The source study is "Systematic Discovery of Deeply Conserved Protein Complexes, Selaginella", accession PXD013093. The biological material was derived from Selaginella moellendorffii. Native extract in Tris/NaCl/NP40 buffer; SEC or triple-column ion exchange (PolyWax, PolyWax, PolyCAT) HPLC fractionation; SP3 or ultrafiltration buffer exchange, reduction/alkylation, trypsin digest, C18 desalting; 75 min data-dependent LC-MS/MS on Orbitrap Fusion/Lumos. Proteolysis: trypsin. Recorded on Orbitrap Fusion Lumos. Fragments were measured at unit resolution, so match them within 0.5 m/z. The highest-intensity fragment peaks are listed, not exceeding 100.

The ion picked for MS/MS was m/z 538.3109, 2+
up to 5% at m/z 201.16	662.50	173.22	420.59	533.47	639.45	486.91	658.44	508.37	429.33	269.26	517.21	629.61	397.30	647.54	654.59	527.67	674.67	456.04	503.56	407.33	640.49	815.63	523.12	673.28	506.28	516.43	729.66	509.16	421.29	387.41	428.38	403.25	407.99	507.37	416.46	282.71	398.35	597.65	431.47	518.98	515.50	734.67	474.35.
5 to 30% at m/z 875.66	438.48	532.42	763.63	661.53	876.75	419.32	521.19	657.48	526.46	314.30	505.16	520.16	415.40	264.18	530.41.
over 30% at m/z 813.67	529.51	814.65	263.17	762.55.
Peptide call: SLLTELRPF
How sure: very high, 99%
Mods: none
Theoretical neutral mass: 1074.6073 Da
Intensity explained: 84%
Bonds covered: 6 of 8
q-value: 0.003
Marked peaks: 173.22: a2; 201.16: b2; 263.17: y2; 314.30: b3; 397.30: b4-H2O; 415.40: b4; 416.46: b4 iso1; 419.32: y3; 438.48: y7++; 526.46: b5-H2O; 529.51: precursor-H2O++; 532.42: y4; 533.47: y4 iso1; 639.45: b6-H2O; 640.49: b6-H2O iso1; 657.48: b6; 658.44: b6 iso1; 661.53: y5; 662.50: y5 iso1; 762.55: y6; 763.63: y6 iso1; 813.67: b7; 814.65: b7 iso1; 875.66: y7; 876.75: y7 iso1